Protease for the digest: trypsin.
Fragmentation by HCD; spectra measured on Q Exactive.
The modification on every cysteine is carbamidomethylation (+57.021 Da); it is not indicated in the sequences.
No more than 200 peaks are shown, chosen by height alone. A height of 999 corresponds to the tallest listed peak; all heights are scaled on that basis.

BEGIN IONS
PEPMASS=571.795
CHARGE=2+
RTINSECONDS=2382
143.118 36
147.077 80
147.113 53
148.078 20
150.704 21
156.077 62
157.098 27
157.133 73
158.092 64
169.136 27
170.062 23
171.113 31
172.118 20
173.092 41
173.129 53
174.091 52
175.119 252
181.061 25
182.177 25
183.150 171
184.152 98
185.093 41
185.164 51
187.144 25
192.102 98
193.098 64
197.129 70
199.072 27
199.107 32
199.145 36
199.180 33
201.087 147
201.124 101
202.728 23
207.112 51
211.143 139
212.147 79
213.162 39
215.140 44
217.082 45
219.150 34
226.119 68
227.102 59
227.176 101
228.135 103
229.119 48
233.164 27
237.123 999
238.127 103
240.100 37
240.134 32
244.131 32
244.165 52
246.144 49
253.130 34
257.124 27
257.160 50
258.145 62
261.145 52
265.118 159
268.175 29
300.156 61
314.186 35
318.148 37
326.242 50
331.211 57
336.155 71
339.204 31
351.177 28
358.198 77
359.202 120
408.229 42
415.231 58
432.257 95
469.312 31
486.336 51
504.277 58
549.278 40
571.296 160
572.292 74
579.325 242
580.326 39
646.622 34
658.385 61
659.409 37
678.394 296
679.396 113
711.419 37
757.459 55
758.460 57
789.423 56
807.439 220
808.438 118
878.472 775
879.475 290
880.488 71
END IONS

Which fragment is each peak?
- 157.098: internal-GV
- 158.092: y(1)-NH3
- 173.092: internal-AE-CO
- 175.119: y(1)
- 201.087: internal-AE
- 201.124: internal-EV-CO
- 229.119: internal-EV
- 237.123: a(2)
- 238.127: a(2) iso1
- 240.134: internal-TGV-H2O
- 257.160: y(2)-NH3
- 258.145: internal-TGV
- 265.118: b(2)
- 300.156: internal-AEV
- 314.186: y(3)-NH3
- 318.148: b(3)-H2O
- 331.211: y(3)
- 336.155: b(3)
- 415.231: y(4)-NH3
- 432.257: y(4)
- 579.325: y(5)
- 580.326: y(5) iso1
- 678.394: y(6)
- 679.396: y(6) iso1
- 789.423: y(7)-H2O
- 807.439: y(7)
- 808.438: y(7) iso1
- 878.472: y(8)
- 879.475: y(8) iso1

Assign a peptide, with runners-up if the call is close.
TYAEVFTGVR
How sure: very strong, 99%
Alternative assignments: none